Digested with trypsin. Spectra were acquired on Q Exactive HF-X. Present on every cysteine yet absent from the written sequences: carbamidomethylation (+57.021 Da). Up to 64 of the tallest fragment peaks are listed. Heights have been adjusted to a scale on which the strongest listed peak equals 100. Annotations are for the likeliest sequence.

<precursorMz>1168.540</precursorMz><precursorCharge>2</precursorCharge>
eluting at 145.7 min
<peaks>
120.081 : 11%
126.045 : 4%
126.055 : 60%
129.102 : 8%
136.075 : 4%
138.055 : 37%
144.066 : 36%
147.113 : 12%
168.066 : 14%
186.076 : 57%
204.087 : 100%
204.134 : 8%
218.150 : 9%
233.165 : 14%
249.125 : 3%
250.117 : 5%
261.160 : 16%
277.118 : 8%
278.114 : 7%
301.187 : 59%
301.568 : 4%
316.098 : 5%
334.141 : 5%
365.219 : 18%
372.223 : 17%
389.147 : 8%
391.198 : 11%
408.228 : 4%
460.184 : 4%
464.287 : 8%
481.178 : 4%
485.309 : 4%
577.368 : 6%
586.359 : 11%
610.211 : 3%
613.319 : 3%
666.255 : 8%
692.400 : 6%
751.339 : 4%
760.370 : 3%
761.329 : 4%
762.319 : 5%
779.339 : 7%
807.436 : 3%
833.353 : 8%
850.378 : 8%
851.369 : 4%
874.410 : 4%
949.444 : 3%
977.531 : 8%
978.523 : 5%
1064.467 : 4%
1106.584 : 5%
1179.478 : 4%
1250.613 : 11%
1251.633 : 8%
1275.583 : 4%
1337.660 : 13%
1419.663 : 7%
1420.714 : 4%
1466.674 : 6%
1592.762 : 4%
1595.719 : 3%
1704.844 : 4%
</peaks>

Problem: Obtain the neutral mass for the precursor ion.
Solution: The calculation (m/z − 1.00728) × 2 returns 2335.065 Da.

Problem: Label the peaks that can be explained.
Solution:
y1 +K	147.11
y2 +A	218.15
y3 +F	365.22
y4 +V	464.29
y5 +L	577.37
y6 +D	692.40
y7 +D	807.44
y9 +GL	977.53
y10 +E	1106.58
y12 +GS	1250.61
y13 +S	1337.66
b2 +FI	261.16
b3 +F	408.23
y1-18	129.10
a2	233.17
int FEG	334.14
int FEGM[Oxidation]	481.18
imm(F)	120.08

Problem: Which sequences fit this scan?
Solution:
#1 FIFEGM[Oxidation]EESGSEGLDDLVFAK, almost certain